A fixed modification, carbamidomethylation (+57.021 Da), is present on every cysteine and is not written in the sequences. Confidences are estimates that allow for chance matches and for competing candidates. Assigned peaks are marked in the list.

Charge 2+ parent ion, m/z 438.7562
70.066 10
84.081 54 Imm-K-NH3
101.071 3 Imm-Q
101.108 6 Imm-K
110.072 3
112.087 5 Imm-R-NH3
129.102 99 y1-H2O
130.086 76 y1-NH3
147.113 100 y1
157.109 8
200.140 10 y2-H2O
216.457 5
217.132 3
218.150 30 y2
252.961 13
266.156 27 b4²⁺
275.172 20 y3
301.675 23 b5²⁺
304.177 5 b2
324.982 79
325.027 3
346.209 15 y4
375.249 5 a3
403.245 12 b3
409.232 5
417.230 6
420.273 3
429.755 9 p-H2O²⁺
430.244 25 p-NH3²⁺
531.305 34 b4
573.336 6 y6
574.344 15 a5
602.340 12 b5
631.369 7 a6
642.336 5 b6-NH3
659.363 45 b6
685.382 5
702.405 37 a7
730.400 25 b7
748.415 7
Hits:
- RFVQAGAK (high)
Modifications: none | Elemental formula: C39H65N13O10 | Precursor error: +0.1 ppm | Explained intensity: 83% | Cleavages seen: 6 of 7 | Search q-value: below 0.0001 | Residues whose order the peaks leave open: R1-F2

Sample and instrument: The sample under study is from Frankia alni ACN14a. The sample: strain: ACN14a. For digestion, trypsin was used. The instrument was Q Exactive.